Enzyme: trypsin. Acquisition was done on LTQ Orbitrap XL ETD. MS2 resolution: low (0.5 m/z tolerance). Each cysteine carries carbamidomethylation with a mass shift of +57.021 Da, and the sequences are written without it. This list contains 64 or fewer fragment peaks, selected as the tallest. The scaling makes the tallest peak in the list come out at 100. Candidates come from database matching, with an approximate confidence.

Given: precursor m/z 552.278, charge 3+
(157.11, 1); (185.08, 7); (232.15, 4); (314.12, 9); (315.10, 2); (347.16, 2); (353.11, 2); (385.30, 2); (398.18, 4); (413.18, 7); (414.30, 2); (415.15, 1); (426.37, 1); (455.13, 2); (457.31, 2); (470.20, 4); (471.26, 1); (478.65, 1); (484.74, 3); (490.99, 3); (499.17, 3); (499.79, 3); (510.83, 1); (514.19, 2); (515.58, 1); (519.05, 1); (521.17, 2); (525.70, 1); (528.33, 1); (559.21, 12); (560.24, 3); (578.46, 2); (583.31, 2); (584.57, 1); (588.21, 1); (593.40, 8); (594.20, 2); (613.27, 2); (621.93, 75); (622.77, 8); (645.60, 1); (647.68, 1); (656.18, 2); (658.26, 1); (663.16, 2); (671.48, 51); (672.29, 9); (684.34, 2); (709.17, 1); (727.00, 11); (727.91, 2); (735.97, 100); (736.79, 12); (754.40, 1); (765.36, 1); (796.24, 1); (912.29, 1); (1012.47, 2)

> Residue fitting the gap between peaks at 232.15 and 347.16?
Here the gap is 115.01, a match for aspartate (D) with its residue mass of 115.03.

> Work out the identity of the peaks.
b2 185.08, y2 232.15, b3 314.12, y3 347.16, y7^2+ 398.18, b4 413.18, b4 isotope 414.30, y8^2+ 455.13, b5 470.20, b5 isotope 471.26, b9^2+ 499.17, y5 559.21, y5 isotope 560.24, b6 583.31, y10^2+ 593.40, y11^2+ 621.93, y12^2+ 671.48, y13-H2O^2+ 727.00, y13^2+ 735.97

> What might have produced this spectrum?
1) ALEVGIYNHVPDDGR, probability 0.99

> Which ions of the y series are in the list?
y2, y3, y5, y7, y8, y10, y11, y12 and y13.